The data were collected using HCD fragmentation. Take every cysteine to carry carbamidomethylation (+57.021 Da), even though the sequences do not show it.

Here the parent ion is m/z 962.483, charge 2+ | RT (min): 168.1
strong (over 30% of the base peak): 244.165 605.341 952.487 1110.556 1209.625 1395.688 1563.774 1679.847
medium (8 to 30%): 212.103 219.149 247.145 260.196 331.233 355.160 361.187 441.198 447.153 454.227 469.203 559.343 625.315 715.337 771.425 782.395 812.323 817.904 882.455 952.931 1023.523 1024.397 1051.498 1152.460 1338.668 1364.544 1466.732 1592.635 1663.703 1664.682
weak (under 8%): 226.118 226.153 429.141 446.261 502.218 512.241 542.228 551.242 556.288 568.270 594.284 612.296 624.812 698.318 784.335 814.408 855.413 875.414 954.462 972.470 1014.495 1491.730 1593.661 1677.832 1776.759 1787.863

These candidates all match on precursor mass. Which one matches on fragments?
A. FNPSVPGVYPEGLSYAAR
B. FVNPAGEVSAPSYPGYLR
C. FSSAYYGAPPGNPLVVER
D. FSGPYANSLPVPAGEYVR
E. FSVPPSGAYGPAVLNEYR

B, which is FVNPAGEVSAPSYPGYLR. The number of matched b and y ions is 0 for A, 16 for B, 0 for C, 0 for D and 0 for E.

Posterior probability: 99%
Interpreted peaks:
internal NP	212.103
a2	219.149
internal PAG	226.118
b2	247.145
internal PAGE	355.160
b3	361.187
internal PAGEV	454.227
y5	605.341
b7-NH3	698.318
b7	715.337
y15 2+	782.395
b8	814.408
y8	952.487
b10-H2O	954.462
b10	972.470
y9	1023.523
y10	1110.556
y11	1209.625
y12	1338.668
y13	1395.688
y14	1466.732
y15	1563.774
y16	1677.832